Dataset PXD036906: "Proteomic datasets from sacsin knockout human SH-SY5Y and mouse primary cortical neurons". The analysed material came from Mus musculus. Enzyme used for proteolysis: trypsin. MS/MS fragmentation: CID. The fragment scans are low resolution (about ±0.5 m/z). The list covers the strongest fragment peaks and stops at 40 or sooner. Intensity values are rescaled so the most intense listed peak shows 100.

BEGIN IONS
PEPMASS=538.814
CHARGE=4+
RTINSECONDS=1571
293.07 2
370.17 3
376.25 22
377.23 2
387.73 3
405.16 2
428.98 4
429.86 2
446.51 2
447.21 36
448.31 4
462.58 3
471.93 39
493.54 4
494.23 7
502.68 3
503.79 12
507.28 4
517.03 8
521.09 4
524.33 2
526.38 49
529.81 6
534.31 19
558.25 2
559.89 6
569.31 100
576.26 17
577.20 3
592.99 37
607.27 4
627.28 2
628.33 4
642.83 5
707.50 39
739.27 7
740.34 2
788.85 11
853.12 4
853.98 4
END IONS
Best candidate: (tmt)-K(tmt)RDQVQAEYEAK(tmt) (99%)
Intensity explained: 78%
Bonds covered: 6 of 11
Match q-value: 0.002
Protein: Sorting nexin-30 (Snx30, Q8CE50)
Residues: 343-354
Measured neutral mass: 2151.227 Da
Order not shown by the fragments: K1-Q6
What each peak is:
376.25  y1
377.23  y1 isotope
447.21  y2
448.31  y2 isotope
471.93  b8+++
526.38  b9+++
558.25  y3-H2O
569.31  b10+++
576.26  y3
577.20  y3 isotope
592.99  b11+++
607.27  b6++
642.83  b7++
707.50  b8++
739.27  y4
740.34  y4 isotope
788.85  b9++